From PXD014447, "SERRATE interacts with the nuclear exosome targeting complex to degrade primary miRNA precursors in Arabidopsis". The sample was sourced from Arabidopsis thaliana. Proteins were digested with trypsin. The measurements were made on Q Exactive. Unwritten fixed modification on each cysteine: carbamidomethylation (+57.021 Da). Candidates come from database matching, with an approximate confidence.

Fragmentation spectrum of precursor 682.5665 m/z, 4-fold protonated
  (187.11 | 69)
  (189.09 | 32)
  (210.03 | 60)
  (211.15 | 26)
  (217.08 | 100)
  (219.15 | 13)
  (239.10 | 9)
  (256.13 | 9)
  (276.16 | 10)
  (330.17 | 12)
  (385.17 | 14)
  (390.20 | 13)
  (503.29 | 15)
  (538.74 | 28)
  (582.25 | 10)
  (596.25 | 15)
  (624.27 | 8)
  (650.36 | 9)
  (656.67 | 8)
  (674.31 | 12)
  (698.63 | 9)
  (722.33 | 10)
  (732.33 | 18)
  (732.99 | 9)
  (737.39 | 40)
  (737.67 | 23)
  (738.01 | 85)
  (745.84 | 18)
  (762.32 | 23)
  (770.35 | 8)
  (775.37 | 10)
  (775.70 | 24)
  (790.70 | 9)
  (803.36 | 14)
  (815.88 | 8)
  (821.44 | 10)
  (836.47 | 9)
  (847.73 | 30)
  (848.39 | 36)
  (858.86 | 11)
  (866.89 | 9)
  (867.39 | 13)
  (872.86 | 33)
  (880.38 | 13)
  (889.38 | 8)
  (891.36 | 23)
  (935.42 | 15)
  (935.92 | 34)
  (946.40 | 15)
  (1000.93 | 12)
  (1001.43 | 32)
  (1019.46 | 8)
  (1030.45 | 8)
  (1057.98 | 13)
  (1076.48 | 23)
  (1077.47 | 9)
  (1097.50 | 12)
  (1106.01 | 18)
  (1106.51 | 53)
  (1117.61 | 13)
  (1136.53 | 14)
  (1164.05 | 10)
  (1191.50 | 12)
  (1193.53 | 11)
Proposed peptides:
  DNKAGHDYDGGRDLDDFVSFINEK | probable
PTMs: none; Theoretical neutral mass: 2726.2209 Da; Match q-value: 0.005; Order not shown by the fragments: D1-K3, A4-D16, E23-K24
Peaks accounted for: 737.39 is y_6, 872.86 is b_16^2, 946.40 is b_17^2, 503.29 is y_4, 390.20 is y_3, 276.16 is y_2, 582.25 is b_16^3, 650.36 is y_5, 790.70 is y_21^3, 836.47 is y_7, 1030.45 is b_19-H2O^2